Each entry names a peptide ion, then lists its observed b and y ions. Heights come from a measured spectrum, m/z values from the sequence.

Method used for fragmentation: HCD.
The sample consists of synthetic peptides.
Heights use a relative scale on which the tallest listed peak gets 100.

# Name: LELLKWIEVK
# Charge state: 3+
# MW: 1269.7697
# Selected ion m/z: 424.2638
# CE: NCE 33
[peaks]
#1 m=147.113 h=63 (y1+)
#2 m=243.134 h=100 (b2+)
#3 m=244.658 h=1 (y4++)
#4 m=246.181 h=81 (y2+)
#5 m=356.218 h=16 (b3+)
#6 m=375.224 h=25 (y3+)
#7 m=401.745 h=31 (y6++)
#8 m=458.287 h=16 (y7++)
#9 m=469.302 h=2 (b4+)
#10 m=488.308 h=40 (y4+)
#11 m=514.829 h=20 (y8++)
#12 m=579.350 h=18 (y9++)
#13 m=597.397 h=2 (b5+)
#14 m=674.387 h=86 (y5+)
#15 m=783.476 h=14 (b6+)
#16 m=802.482 h=60 (y6+)
#17 m=915.566 h=25 (y7+)
$$$$

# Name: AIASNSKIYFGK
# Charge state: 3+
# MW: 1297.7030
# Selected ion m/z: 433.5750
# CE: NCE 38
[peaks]
#1 m=147.113 h=39 (y1+)
#2 m=185.128 h=33 (b2+)
#3 m=204.134 h=100 (y2+)
#4 m=351.203 h=77 (y3+)
#5 m=378.226 h=2 (y6++)
#6 m=421.742 h=8 (y7++)
#7 m=478.764 h=8 (y8++)
#8 m=514.266 h=74 (y4+)
#9 m=522.280 h=18 (y9++)
#10 m=557.798 h=8 (y10++)
#11 m=627.350 h=48 (y5+)
#12 m=755.445 h=23 (y6+)
#13 m=842.477 h=27 (y7+)
#14 m=956.520 h=12 (y8+)
#15 m=1043.552 h=2 (y9+)
$$$$

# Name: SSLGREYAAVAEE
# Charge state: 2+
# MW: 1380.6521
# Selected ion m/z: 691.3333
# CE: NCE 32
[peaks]
#1 m=148.060 h=44 (y1+)
#2 m=175.071 h=2 (b2+)
#3 m=277.103 h=21 (y2+)
#4 m=348.140 h=18 (y3+)
#5 m=432.714 h=9 (b8++)
#6 m=447.209 h=3 (y4+)
#7 m=468.233 h=23 (b9++)
#8 m=501.278 h=4 (b5+)
#9 m=517.767 h=6 (b10++)
#10 m=630.321 h=5 (b6+)
#11 m=793.384 h=7 (b7+)
#12 m=864.421 h=20 (b8+)
#13 m=935.458 h=100 (b9+)
#14 m=1034.526 h=62 (b10+)
#15 m=1094.511 h=3 (y10+)
#16 m=1105.564 h=38 (b11+)
#17 m=1207.595 h=2 (y11+)
#18 m=1234.606 h=7 (b12+)
$$$$

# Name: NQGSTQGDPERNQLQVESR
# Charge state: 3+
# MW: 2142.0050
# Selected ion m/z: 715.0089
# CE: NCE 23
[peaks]
#1 m=243.109 h=28 (b2+)
#2 m=262.151 h=2 (y2+)
#3 m=300.130 h=4 (b3+)
#4 m=387.162 h=4 (b4+)
#5 m=618.321 h=4 (y5+)
#6 m=678.355 h=41 (y11++)
#7 m=706.811 h=2 (b13++)
#8 m=731.405 h=4 (y6+)
#9 m=735.868 h=4 (y12++)
#10 m=764.379 h=26 (y13++)
#11 m=788.317 h=7 (b8+)
#12 m=828.408 h=15 (y14++)
#13 m=878.932 h=17 (y15++)
#14 m=922.448 h=17 (y16++)
#15 m=950.959 h=100 (y17++)
$$$$

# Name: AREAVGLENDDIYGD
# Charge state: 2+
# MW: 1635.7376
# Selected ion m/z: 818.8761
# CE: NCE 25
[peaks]
#1 m=134.045 h=3 (y1+)
#2 m=191.066 h=10 (y2+)
#3 m=228.146 h=2 (b2+)
#4 m=354.130 h=91 (y3+)
#5 m=357.188 h=4 (b3+)
#6 m=428.225 h=11 (b4+)
#7 m=467.214 h=5 (y4+)
#8 m=527.294 h=34 (b5+)
#9 m=582.241 h=2 (y5+)
#10 m=584.315 h=6 (b6+)
#11 m=585.773 h=46 (b11++)
#12 m=642.315 h=27 (b12++)
#13 m=697.268 h=1 (y6+)
#14 m=697.399 h=27 (b7+)
#15 m=723.847 h=15 (b13++)
#16 m=752.357 h=8 (b14++)
#17 m=811.310 h=3 (y7+)
#18 m=826.442 h=18 (b8+)
#19 m=940.353 h=3 (y8+)
#20 m=940.485 h=5 (b9+)
#21 m=1055.512 h=8 (b10+)
#22 m=1110.459 h=6 (y10+)
#23 m=1170.539 h=56 (b11+)
#24 m=1209.527 h=3 (y11+)
#25 m=1283.623 h=100 (b12+)
#26 m=1446.686 h=4 (b13+)
$$$$

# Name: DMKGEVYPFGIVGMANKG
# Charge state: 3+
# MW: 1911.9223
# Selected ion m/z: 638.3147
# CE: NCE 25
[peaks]
#1 m=204.134 h=3 (y2+)
#2 m=318.177 h=6 (y3+)
#3 m=338.676 h=16 (y7++)
#4 m=389.214 h=11 (y4+)
#5 m=395.218 h=2 (y8++)
#6 m=412.186 h=5 (b7++)
#7 m=423.729 h=3 (y9++)
#8 m=460.713 h=31 (b8++)
#9 m=520.255 h=20 (y5+)
#10 m=534.247 h=9 (b9++)
#11 m=545.789 h=74 (y11++)
#12 m=562.758 h=38 (b10++)
#13 m=577.276 h=100 (y6+)
#14 m=619.300 h=29 (b11++)
#15 m=627.321 h=8 (y12++)
#16 m=660.302 h=32 (b6+)
#17 m=668.834 h=14 (b12++)
#18 m=676.345 h=57 (y7+)
#19 m=697.345 h=6 (b13++)
#20 m=789.429 h=6 (y8+)
#21 m=823.365 h=76 (b7+)
#22 m=846.450 h=40 (y9+)
#23 m=993.519 h=13 (y10+)
#24 m=1067.487 h=8 (b9+)
#25 m=1090.571 h=13 (y11+)
#26 m=1124.508 h=40 (b10+)
#27 m=1237.592 h=15 (b11+)
$$$$

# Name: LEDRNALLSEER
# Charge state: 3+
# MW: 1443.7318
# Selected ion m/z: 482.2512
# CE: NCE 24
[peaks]
#1 m=175.119 h=4 (y1+)
#2 m=243.134 h=6 (b2+)
#3 m=260.622 h=5 (y4++)
#4 m=304.162 h=13 (y2+)
#5 m=314.656 h=1 (b5++)
#6 m=317.164 h=11 (y5++)
#7 m=350.175 h=22 (b6++)
#8 m=373.706 h=1 (y6++)
#9 m=406.717 h=11 (b7++)
#10 m=433.204 h=13 (y3+)
#11 m=463.259 h=2 (b8++)
#12 m=506.775 h=1 (b9++)
#13 m=520.236 h=97 (y4+)
#14 m=544.296 h=2 (y9++)
#15 m=601.810 h=37 (y10++)
#16 m=628.305 h=4 (b5+)
#17 m=633.320 h=100 (y5+)
#18 m=666.331 h=31 (y11++)
#19 m=699.342 h=61 (b6+)
#20 m=746.404 h=7 (y6+)
#21 m=812.426 h=51 (b7+)
#22 m=925.510 h=4 (b8+)
$$$$